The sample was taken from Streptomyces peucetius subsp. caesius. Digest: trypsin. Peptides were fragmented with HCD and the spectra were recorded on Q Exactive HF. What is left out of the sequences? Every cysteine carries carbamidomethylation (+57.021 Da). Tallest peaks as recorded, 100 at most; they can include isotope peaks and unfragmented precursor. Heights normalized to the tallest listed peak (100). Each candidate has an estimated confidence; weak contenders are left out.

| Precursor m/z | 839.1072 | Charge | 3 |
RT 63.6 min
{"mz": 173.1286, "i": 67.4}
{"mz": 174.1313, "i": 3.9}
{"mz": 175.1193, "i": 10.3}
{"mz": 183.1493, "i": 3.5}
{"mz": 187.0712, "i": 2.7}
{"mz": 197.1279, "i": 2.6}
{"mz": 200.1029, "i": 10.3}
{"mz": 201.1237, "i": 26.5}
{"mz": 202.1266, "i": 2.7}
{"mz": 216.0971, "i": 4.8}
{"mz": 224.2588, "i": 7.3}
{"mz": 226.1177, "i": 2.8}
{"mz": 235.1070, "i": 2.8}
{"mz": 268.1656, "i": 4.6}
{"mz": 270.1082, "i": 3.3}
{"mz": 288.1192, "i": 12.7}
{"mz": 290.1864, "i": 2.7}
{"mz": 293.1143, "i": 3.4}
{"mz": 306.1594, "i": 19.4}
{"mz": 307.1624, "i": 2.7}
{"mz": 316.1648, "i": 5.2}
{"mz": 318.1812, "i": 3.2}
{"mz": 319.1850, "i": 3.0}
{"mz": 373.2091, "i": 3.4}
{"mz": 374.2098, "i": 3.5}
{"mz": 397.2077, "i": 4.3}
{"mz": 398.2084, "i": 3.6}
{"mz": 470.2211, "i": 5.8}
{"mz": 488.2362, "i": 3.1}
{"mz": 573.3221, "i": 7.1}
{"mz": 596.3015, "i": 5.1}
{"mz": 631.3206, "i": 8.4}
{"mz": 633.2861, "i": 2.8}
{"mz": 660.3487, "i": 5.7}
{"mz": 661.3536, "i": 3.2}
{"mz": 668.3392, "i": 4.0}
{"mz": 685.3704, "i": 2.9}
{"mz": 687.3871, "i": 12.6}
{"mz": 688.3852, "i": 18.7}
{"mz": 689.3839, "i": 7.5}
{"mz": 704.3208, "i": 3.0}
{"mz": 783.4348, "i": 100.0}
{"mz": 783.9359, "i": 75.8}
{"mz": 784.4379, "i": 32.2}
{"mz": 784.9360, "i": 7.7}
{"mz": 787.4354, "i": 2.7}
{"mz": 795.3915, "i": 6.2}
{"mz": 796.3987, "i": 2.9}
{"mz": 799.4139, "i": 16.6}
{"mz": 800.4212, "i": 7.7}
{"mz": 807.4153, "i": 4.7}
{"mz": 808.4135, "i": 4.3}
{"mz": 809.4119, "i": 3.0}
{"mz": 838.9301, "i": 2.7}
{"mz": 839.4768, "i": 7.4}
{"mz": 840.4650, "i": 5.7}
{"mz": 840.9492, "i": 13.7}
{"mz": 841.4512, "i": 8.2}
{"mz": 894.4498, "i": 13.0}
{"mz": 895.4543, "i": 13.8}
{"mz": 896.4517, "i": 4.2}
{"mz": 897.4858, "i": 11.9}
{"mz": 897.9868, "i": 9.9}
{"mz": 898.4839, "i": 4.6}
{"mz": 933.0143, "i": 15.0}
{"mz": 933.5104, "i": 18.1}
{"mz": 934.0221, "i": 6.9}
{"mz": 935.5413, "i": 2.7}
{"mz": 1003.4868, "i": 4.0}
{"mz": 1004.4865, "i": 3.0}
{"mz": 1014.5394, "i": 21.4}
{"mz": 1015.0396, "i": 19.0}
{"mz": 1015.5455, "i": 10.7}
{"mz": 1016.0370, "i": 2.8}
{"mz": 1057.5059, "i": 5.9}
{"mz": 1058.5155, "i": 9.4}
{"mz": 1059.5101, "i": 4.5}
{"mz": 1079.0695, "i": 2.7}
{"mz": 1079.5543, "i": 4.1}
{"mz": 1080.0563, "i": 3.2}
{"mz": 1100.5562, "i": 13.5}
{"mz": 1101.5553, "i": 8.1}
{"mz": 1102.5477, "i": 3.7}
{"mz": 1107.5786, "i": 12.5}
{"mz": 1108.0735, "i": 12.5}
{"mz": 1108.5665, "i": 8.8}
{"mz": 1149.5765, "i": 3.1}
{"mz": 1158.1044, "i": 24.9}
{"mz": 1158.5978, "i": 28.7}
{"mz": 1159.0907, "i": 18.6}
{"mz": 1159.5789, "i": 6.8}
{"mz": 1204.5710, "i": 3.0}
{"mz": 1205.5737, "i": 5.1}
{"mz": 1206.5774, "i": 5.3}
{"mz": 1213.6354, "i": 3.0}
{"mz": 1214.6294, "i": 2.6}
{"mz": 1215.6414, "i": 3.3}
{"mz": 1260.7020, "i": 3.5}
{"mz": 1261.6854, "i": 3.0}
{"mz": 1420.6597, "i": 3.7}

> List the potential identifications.
1. TVTGEYALDPVRLPGFPAPVEMR, 0.99

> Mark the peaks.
[(175.1193, "y1"), (306.1594, "y2"), (631.3206, "y5"), (316.1648, "y5 2+"), (799.4139, "y7"), (1003.4868, "y9"), (1100.5562, "y10"), (1213.6354, "y11"), (685.3704, "y12 2+"), (783.4348, "y14 2+"), (840.9492, "y15 2+"), (897.4858, "y16 2+"), (933.0143, "y17 2+"), (1014.5394, "y18 2+"), (1079.0695, "y19 2+"), (1107.5786, "y20 2+"), (1158.1044, "y21 2+"), (201.1237, "b2"), (488.2362, "b5"), (1149.5765, "y21-NH3 2+"), (470.2211, "b5-H2O"), (633.2861, "b6-H2O"), (704.3208, "b7-H2O"), (173.1286, "a2"), (187.0712, "int GE"), (197.1279, "int PV"), (235.1070, "int YA"), (268.1656, "int LPG"), (270.1082, "int TGE-H2O"), (288.1192, "int TGE"), (293.1143, "int EY"), (397.2077, "int ALDP"), (174.1313, "a2 isotope"), (202.1266, "b2 isotope"), (307.1624, "y2 isotope"), (783.9359, "y14 2+ isotope"), (784.4379, "y14 2+ 2nd isotope"), (784.9360, "y14 2+ 3rd isotope"), (800.4212, "y7 isotope"), (841.4512, "y15 2+ isotope"), (897.9868, "y16 2+ isotope"), (898.4839, "y16 2+ 2nd isotope"), (933.5104, "y17 2+ isotope"), (1004.4865, "y9 isotope"), (1015.0396, "y18 2+ isotope"), (1015.5455, "y18 2+ 2nd isotope"), (1101.5553, "y10 isotope"), (1108.0735, "y20 2+ isotope"), (1108.5665, "y20 2+ 2nd isotope"), (1158.5978, "y21 2+ isotope"), (1159.0907, "y21 2+ 2nd isotope"), (1214.6294, "y11 isotope"), (1215.6414, "y11 2nd isotope")]

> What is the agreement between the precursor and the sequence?
Error in ppm: +2.3 (calculated m/z 839.1053).

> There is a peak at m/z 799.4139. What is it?
m/z 799.4139 is due to y7, that is, the last 7 residues (PAPVEMR), charge 1+.

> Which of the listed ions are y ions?
y1, y2, y5, y7, y9, y10, y11, y12, y14, y15, y16, y17, y18, y19, y20 and y21.

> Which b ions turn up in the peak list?
b2 and b5.